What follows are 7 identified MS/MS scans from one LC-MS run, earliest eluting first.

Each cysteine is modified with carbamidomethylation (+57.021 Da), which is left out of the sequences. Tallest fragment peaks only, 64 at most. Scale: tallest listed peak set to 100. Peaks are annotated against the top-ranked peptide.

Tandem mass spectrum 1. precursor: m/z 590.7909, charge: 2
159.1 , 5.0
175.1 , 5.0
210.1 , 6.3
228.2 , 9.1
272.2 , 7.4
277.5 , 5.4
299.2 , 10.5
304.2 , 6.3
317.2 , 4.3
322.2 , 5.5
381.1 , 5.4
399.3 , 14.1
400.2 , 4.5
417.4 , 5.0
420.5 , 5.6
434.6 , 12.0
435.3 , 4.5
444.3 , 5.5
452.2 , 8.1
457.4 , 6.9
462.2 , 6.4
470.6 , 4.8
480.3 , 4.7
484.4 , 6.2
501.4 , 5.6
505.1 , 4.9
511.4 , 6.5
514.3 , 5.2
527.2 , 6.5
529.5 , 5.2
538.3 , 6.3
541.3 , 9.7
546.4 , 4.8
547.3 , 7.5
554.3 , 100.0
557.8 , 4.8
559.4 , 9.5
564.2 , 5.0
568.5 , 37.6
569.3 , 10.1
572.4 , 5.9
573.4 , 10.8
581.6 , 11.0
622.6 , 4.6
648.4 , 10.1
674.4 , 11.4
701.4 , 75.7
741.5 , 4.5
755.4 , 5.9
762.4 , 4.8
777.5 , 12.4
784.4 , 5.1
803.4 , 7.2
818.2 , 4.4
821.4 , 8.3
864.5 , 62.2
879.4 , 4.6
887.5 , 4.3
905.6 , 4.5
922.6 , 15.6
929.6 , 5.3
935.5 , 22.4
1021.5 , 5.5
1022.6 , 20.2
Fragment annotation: y1 = 175.1; y2 = 272.2; y4 = 457.4; y5 = 554.3; y6 = 701.4; y7 = 864.5; y8 = 935.5; y9 = 1022.6; b2 = 159.1; b4 = 317.2; b5 = 480.3; b3-H2O = 228.2; b4-H2O = 299.2; b5-H2O = 462.2; a5 = 452.2; precursor-H2O++ = 581.6
Proposed peptide: ASSAYFPGQPR, confident
Monoisotopic mass: 1179.5673 Da
Neutral mass: 1179.567 Da

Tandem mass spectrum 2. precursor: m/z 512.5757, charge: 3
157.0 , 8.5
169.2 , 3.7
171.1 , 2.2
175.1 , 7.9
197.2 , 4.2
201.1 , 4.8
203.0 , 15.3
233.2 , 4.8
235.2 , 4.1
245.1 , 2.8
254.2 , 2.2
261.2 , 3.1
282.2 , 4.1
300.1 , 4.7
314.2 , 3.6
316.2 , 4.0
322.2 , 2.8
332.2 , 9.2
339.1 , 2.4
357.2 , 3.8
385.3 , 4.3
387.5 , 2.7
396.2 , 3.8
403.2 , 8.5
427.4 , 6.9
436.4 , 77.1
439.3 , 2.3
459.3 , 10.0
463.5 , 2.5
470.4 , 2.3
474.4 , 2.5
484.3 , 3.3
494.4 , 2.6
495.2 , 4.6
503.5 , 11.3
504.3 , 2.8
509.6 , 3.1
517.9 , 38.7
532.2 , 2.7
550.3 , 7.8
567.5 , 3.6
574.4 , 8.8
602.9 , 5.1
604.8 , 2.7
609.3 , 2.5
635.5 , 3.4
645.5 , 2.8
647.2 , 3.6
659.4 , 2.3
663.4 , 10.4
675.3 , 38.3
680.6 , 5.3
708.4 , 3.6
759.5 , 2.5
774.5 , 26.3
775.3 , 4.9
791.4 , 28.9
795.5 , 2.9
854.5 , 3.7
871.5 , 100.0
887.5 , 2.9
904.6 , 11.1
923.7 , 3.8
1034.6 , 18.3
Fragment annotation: y2 = 322.2; y3 = 459.3; y4 = 574.4; y5 = 675.3; y6 = 774.5; y7 = 871.5; y7++ = 436.4; y8 = 1034.6; y8++ = 517.9; y9++ = 567.5; y10++ = 602.9; b2 = 203.0; b3 = 332.2; b4 = 403.2; b3-H2O = 314.2; b4-H2O = 385.3; b5-H2O = 484.3; y6 13C = 775.3
Proposed peptide: SDEAVYPVTDHFR, confident
Monoisotopic mass: 1534.7052 Da
Neutral mass: 1534.705 Da

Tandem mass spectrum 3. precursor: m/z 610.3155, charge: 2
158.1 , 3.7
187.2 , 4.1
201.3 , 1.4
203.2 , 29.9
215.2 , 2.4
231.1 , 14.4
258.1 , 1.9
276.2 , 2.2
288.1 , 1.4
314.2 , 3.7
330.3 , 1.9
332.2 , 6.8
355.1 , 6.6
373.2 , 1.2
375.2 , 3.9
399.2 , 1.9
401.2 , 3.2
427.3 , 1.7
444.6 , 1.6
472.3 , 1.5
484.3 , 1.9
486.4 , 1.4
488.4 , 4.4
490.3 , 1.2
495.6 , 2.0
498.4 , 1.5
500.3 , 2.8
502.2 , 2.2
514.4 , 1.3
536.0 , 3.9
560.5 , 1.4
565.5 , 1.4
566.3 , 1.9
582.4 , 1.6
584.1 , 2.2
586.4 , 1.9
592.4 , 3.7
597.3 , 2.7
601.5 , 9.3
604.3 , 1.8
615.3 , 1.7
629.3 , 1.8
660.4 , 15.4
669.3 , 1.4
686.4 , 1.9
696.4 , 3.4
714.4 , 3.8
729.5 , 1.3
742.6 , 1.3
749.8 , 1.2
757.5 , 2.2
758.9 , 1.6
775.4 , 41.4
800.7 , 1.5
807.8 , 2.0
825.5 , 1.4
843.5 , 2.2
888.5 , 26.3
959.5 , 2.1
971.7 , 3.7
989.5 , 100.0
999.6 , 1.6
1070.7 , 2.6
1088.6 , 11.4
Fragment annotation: y2 = 276.2; y3 = 375.2; y4 = 488.4; y6 = 660.4; y7 = 775.4; y8 = 888.5; y9 = 989.5; y10 = 1088.6; b2 = 231.1; b3 = 332.2; y7-H2O = 757.5; y9-H2O = 971.7; y10-H2O = 1070.7; y10-H2O++ = 536.0; b3-H2O = 314.2; b7-H2O = 714.4; a2 = 203.2; precursor-H2O++ = 601.5
Proposed peptide: MVTLDGDLVEK, confident
Monoisotopic mass: 1218.6166 Da
Neutral mass: 1218.616 Da

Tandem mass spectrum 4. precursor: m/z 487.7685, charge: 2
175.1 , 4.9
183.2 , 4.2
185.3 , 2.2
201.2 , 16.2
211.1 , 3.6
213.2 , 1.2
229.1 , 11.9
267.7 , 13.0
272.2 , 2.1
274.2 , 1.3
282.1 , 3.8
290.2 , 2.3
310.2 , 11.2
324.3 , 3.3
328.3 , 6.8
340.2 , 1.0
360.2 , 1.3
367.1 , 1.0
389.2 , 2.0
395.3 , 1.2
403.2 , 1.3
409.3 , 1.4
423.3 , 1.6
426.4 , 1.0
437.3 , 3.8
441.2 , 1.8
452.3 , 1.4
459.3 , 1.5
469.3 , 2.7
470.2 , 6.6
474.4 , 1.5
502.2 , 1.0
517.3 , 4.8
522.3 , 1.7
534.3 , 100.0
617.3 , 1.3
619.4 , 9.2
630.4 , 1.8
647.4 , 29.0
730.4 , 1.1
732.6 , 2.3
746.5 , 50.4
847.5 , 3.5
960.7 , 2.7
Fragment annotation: y1 = 175.1; y2 = 290.2; y3 = 437.3; y4 = 534.3; y4++ = 267.7; y5 = 647.4; y5++ = 324.3; y6 = 746.5; b2 = 229.1; b3 = 328.3; b4 = 441.2; y2-H2O = 272.2; y4-NH3 = 517.3; b2-H2O = 211.1; b3-H2O = 310.2; a2 = 201.2
Proposed peptide: EVVLPFDR, confident
Monoisotopic mass: 973.5233 Da
Neutral mass: 973.522 Da

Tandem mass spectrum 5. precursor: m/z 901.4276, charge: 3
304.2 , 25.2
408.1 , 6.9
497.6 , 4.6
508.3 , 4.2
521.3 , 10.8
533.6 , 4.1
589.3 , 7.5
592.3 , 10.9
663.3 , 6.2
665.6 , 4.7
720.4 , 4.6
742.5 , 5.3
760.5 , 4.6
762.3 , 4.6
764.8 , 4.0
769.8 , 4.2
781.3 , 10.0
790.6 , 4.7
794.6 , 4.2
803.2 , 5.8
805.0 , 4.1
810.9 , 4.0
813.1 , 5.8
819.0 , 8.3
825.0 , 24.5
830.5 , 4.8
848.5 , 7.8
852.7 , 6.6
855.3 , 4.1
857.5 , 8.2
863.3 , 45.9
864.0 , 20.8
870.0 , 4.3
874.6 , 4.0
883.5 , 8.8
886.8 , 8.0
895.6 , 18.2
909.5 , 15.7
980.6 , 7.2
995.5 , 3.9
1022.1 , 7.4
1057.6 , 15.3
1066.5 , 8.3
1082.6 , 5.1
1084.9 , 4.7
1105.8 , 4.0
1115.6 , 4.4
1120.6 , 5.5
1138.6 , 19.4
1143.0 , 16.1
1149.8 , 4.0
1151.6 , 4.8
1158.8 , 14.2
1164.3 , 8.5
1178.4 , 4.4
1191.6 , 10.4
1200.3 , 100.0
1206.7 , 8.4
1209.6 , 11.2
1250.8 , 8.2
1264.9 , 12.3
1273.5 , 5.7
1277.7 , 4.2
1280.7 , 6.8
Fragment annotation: y2 = 304.2; y7 = 830.5; y15++ = 819.0; y19++ = 1022.1; y20++ = 1057.6; y22++ = 1158.8; y23+++ = 825.0; y24+++ = 863.3; b5 = 589.3; b8 = 848.5; b9 = 995.5; b10 = 1066.5; b12 = 1250.8; b22++ = 1143.0; b23++ = 1200.3; b24++ = 1264.9; y6-NH3 = 742.5; y10-NH3 = 1206.7; y11-NH3 = 1277.7; precursor-H2O+++ = 895.6
Proposed peptide: DDRSDASTFALASAATEYAALRDER, confident
Monoisotopic mass: 2701.2580 Da
Neutral mass: 2701.261 Da

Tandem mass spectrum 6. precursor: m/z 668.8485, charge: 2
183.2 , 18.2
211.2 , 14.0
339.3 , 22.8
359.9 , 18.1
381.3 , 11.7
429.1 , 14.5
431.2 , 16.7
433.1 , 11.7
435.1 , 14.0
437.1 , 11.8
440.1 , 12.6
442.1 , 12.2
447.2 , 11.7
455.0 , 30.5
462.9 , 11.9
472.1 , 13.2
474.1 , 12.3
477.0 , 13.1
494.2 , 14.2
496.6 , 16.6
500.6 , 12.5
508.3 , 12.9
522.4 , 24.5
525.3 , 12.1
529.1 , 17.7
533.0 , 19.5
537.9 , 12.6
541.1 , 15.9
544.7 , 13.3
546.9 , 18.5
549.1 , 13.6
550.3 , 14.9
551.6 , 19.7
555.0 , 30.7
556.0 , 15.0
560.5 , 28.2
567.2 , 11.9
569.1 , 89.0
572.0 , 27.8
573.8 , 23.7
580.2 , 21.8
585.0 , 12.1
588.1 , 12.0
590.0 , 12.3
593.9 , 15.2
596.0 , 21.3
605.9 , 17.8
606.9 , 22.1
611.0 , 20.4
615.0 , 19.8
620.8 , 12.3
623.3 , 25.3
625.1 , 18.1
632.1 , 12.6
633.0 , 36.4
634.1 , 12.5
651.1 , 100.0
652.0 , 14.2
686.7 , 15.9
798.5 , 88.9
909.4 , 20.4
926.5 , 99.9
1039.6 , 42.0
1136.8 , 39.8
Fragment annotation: y4 = 522.4; y6 = 798.5; y7 = 926.5; y8 = 1039.6; y9 = 1136.8; y9++ = 569.1; y7-H2O++ = 455.0; b2-H2O = 183.2
Proposed peptide: EAPLQFESLFR, confident
Monoisotopic mass: 1335.6823 Da
Neutral mass: 1335.682 Da

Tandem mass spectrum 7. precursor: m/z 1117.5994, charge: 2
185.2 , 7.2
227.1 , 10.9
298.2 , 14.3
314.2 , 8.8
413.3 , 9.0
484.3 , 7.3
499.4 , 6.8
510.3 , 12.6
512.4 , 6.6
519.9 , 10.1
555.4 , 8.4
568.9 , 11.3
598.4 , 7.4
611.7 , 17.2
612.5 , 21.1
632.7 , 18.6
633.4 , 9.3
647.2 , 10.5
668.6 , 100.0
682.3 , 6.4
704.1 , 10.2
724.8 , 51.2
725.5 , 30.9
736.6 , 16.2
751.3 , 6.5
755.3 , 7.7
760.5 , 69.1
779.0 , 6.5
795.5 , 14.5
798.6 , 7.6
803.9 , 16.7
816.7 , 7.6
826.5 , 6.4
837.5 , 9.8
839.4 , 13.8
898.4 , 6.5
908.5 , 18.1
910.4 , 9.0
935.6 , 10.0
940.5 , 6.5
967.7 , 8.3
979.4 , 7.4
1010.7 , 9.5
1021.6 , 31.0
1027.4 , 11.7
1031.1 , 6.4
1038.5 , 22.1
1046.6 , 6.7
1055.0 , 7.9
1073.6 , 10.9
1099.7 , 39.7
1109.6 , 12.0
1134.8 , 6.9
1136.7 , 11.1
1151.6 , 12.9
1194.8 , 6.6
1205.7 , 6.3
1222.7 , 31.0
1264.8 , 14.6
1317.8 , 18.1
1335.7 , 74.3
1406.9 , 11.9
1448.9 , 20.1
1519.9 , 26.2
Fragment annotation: b2 = 227.1; b3 = 298.2; b5 = 510.3; b7 = 736.6; b8 = 837.5; b9 = 908.5; b10 = 1021.6; b11 = 1136.7; b12 = 1264.8; b13 = 1335.7; b14 = 1448.9; b15 = 1519.9; b13-H2O = 1317.8
Proposed peptide: LLAPDPETAIDQALALAEVIGGG, confident
Monoisotopic mass: 2233.1842 Da
Neutral mass: 2233.184 Da

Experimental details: Experimental condition: run type: fraction series; organism: Candidatus Nanohaloarchaeum antarcticus with Halorubrum lacusprofundi (enrichment co-culture); material: cells (whole cell protein extract); extract: SDS-PAGE gel slice, in-gel trypsin digest; fraction: gel slice 175-315 kDa. Protease: trypsin. Acquisition instrument: Orbitrap Fusion Lumos. MS2 resolution: low (0.5 m/z tolerance).